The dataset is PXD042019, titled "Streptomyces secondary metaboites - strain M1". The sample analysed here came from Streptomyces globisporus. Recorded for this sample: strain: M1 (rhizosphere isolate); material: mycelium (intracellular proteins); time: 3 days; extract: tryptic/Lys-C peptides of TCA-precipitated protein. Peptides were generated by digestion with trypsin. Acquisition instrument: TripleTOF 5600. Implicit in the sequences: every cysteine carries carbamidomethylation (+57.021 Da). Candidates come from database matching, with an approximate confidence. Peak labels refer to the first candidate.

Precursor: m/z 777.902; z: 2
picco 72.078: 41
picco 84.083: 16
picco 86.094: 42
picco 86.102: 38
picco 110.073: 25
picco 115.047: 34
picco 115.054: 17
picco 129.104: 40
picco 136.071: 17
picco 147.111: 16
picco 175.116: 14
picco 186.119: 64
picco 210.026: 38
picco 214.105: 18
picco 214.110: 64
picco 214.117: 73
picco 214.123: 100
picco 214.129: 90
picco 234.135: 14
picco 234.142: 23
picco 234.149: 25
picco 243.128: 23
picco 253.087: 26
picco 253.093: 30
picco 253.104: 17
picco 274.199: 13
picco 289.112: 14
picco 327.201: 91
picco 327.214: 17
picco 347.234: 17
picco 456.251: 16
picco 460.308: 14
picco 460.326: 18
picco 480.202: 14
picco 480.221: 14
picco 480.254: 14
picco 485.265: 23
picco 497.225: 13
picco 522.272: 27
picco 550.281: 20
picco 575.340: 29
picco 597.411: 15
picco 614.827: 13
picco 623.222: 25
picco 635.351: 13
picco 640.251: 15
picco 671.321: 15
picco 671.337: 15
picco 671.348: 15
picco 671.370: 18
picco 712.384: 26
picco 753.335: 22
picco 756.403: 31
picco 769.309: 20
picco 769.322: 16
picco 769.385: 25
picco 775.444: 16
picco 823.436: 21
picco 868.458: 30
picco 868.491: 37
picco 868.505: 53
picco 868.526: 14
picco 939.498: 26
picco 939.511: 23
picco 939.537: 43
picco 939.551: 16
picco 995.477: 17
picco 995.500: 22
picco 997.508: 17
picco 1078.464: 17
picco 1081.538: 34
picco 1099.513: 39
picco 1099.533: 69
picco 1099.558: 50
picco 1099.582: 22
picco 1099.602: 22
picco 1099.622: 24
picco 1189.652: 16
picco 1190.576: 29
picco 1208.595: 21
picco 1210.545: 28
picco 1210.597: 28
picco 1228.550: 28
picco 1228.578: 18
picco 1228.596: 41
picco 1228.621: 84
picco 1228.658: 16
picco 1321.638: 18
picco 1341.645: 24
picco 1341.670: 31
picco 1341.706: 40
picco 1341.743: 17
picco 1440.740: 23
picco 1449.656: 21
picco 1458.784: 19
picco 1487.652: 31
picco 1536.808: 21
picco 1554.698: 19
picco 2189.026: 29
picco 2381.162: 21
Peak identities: [(147.111, "y1"), (234.142, "y2"), (347.234, "y3"), (460.308, "y4"), (575.340, "y5"), (868.491, "y8"), (939.537, "y9"), (1099.558, "y10"), (550.281, "y10 2+"), (1228.596, "y11"), (1341.670, "y12"), (671.348, "y12 2+"), (1440.740, "y13"), (214.117, "b2"), (327.201, "b3"), (456.251, "b4"), (1208.595, "b11"), (1321.638, "b12"), (1081.538, "y10-H2O"), (1210.597, "y11-H2O"), (1190.576, "b11-H2O"), (769.385, "precursor-NH3 2+"), (72.078, "immonium V"), (86.094, "immonium L/I"), (110.073, "immonium H")]
Putative peptide: [Carbamyl]-AVLECAGVHDILSK
Certainty: probable, 85%
Alternative assignments: other [unlikely, 15%]
Modified residues: carbamylation on the N-terminus | Molecular formula: C66H111N19O22S | Intensity explained: 29% | Bond coverage: 11 of 13 | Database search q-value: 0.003 | Organism: Streptomyces globisporus